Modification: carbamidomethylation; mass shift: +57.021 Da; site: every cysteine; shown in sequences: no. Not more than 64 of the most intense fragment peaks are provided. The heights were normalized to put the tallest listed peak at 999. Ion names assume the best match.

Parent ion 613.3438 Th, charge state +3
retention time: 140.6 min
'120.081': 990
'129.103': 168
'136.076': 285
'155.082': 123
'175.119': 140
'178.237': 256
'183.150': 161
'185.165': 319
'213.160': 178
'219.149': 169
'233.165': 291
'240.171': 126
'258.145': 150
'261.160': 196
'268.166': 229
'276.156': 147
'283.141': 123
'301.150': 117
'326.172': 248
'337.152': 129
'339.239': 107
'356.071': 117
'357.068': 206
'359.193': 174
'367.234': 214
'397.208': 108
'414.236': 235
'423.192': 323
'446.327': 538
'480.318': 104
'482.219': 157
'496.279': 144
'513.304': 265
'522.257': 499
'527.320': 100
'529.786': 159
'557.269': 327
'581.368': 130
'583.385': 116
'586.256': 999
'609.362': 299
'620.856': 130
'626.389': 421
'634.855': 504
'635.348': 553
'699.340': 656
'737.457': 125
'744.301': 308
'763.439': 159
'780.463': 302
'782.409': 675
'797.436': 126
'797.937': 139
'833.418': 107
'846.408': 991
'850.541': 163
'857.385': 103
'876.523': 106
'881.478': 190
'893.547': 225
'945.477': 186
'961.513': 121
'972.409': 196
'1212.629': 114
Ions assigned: {"276.156": "y(2)", "423.192": "y(3)", "586.256": "y(4)", "699.340": "y(5)", "846.408": "y(6)", "945.477": "y(7)", "529.786": "y(8)²⁺", "1212.629": "y(10)", "213.160": "b(2)", "513.304": "b(4)", "626.389": "b(5)", "780.463": "b(7)", "893.547": "b(8)", "129.103": "y(1)-H2O", "258.145": "y(2)-H2O", "359.193": "y(3)-CH4SO", "522.257": "y(4)-CH4SO", "782.409": "y(6)-CH4SO", "881.478": "y(7)-CH4SO", "496.279": "b(4)-NH3", "609.362": "b(5)-NH3", "763.439": "b(7)-NH3", "876.523": "b(8)-NH3", "185.165": "a(2)", "155.082": "PG internal", "233.165": "FL-CO internal", "261.160": "FL internal", "268.166": "LPG internal", "283.141": "EK(carb)-H2O internal", "301.150": "EK(carb) internal", "367.234": "PGLV internal", "414.236": "LEK(carb) internal", "527.320": "LEK(carb)L internal", "120.081": "immonium F", "136.076": "immonium Y"}
Best candidate: VLEK(carb)LPGLVFLYM(ox)EK (confidence 75%); (carb)-VLEKLPGLVFLYM(ox)EK (confidence 15%)
The fragments leave the site open.
Protein match: Prolargin (PRELP, P51888) | Residues: 145-159 | Neutral mass: 1837.010 Da

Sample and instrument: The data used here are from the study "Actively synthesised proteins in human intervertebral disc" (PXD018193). The sample under study is from Homo sapiens. Sample details: material: nucleus pulposus; treatment: ex vivo explant culture with heavy arginine and lysine in hypoxia (1% oxygen); time: 7 days; medium: arginine- and lysine-free alpha-MEM with 10% dialysed FBS, Arg6 and Lys4. Digestion protease: trypsin. Instrument: Orbitrap Fusion Lumos; fragmentation: HCD.